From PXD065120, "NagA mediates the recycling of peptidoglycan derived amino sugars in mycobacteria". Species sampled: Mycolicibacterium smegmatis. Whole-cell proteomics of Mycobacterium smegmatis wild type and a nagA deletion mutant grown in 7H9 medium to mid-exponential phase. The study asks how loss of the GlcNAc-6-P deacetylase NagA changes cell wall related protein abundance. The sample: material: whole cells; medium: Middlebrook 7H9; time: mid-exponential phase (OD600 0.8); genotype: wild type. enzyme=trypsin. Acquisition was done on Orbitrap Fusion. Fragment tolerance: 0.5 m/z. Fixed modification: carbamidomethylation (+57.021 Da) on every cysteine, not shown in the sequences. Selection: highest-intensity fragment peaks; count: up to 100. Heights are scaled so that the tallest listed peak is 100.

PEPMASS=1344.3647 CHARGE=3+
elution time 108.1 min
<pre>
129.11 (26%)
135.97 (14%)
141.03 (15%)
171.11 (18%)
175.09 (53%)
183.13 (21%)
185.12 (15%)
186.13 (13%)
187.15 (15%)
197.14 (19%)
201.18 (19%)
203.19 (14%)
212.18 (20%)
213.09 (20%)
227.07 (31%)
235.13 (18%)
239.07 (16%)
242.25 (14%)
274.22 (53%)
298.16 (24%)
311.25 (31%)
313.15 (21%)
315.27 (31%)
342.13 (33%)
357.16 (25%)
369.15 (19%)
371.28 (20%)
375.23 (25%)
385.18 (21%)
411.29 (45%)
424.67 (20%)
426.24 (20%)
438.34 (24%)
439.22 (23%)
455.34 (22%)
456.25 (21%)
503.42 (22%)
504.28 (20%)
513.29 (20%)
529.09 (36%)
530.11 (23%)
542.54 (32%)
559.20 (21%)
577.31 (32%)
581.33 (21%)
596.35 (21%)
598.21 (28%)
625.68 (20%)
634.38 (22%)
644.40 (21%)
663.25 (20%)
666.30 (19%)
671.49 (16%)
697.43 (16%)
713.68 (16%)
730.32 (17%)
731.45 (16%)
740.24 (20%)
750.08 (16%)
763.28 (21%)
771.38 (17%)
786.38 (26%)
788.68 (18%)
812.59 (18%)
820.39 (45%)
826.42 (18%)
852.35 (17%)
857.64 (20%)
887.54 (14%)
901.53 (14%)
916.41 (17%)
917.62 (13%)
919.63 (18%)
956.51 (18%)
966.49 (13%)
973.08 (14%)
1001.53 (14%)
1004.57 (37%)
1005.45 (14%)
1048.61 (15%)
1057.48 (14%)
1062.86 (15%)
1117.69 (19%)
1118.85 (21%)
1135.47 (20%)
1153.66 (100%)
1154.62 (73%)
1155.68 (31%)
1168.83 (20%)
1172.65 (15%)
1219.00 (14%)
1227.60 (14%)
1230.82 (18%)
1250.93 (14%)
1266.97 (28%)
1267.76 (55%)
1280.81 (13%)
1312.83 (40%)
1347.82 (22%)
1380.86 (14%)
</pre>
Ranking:
  LAGAGLDVFTDEPNVPEALLGMENVVLLPHVGSATVETR - 90%
Calculated mass: 4030.0721 Da; Matched intensity: 19%; Bond coverage: 12 of 38; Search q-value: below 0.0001; Precursor neutral mass: 4030.072 Da
Ions assigned: y11 or y22++ at 1153.66; y1 at 175.09; y8 at 820.39; y10++ at 529.09; y11++ at 577.31; b7 at 598.21; y7 at 763.28; b4 at 313.15; b9-H2O at 826.42; y9 at 919.63; b8 at 697.43; b2 at 185.12; b3 or b6++ at 242.25; y3++ at 203.19; b24++ at 1227.60